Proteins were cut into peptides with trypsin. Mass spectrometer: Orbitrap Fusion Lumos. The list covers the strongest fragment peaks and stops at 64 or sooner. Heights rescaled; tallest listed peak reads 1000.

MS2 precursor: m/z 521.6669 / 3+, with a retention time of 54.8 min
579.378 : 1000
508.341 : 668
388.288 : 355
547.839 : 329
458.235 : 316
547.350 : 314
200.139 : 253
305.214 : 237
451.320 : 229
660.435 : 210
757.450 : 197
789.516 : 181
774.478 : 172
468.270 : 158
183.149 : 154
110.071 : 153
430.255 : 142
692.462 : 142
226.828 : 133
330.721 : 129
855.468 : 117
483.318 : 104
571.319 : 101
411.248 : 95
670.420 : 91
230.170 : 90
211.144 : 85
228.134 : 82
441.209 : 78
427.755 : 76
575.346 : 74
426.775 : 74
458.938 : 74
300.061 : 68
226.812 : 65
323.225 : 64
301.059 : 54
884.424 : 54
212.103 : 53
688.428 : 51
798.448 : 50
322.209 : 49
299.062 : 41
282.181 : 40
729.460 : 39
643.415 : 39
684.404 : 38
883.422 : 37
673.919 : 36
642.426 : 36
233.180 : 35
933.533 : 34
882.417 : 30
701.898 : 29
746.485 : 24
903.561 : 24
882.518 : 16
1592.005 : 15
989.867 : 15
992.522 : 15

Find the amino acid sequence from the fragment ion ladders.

In neutral form, the 3+ precursor at m/z 521.6669 has a mass of 1561.979 Da.

y ions read from the C-terminal end; the starting point is water plus a proton (19.018):
y1 451.320: +432.302 = K(+304.21)
y2 508.341: +57.021 = G
y3 579.378: +71.037 = A
y4 692.462: +113.084 = L/I
y5 789.516: +97.054 = P
y6 903.561: +114.045 = N
How far from the last y ion to MH+? 659.43 = an open gap

In the b series, reading runs from the N-terminus and begins at a proton (1.007):
b2 228.134: +227.127 = tentatively A + R, or L/I + N, or Q + V, order unknown
b3 660.435: +432.301 = K(+304.21)
b4 774.478: +114.043 = N

Putting the steps together: (227.127 Da)K[TMTpro]NPLAGK[TMTpro]. This is not a full sequence. L is written for L/I.

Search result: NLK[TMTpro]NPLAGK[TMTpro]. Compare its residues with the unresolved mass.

227.127: NL, 227.127 by calculation
Peptide mass: 1561.980 Da (calculated).

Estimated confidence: very high
Annotation: 183.15 [int. PL-CO]; 200.14 [a2]; 211.14 [int. PL]; 212.10 [int. NP]; 228.13 [b2]; 282.18 [int. PLA]; 305.21 [cleaved tag]; 322.21 [b3-NH3²⁺]; 330.72 [b3²⁺]; 427.76 [b5-NH3²⁺]; 451.32 [y1]; 508.34 [y2]; 547.35 [int. K[TMTpro]N]; 547.84 [b8-H2O²⁺]; 579.38 [y3]; 642.43 [b3-H2O]; 643.42 [b3-NH3]; 660.44 [b3]; 692.46 [y4]; 746.49 [a4]; 757.45 [b4-NH3]; 774.48 [b4]; 789.52 [y5]; 903.56 [y6]